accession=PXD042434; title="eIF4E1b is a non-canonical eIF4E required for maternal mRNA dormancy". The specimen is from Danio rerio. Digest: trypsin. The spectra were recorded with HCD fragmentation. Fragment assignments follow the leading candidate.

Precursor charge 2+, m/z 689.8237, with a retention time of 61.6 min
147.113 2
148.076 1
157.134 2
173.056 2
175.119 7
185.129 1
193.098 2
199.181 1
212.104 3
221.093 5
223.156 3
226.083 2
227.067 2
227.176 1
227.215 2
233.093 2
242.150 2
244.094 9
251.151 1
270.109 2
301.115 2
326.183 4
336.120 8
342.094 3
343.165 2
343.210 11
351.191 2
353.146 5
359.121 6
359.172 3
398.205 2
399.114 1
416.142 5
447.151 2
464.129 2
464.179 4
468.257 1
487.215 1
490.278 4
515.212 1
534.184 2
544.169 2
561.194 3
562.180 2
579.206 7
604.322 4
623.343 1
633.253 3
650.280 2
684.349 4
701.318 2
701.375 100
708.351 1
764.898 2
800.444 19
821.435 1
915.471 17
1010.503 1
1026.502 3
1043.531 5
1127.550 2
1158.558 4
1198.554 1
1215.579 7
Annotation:
* 175.119 = y1
* 343.210 = y3
* 490.278 = y4
* 604.322 = y5
* 701.375 = y6
* 351.191 = y6²⁺
* 800.444 = y7
* 915.471 = y8
* 1043.531 = y9
* 1158.558 = y10
* 1215.579 = y11
* 221.093 = b2
* 336.120 = b3
* 464.179 = b4
* 579.206 = b5
* 326.183 = y3-NH3
* 684.349 = y6-NH3
* 1026.502 = y9-NH3
* 1198.554 = y11-NH3
* 447.151 = b4-NH3
* 561.194 = b5-H2O
* 562.180 = b5-NH3
* 193.098 = a2
* 173.056 = int. GD
* 212.104 = int. PN
* 244.094 = int. DQ
* 301.115 = int. GDQ
* 343.165 = int. QDV
* 359.121 = int. DQD
* 359.172 = int. PNF
* 416.142 = int. GDQD
Matches: {"YGDQDVPNFPAR": "99%"}
Mods: none
Calculated mass: 1377.6313 Da
Precursor error: +1.1 ppm
Share of listed intensity explained: 82%
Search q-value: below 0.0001
Precursor neutral mass: 1377.633 Da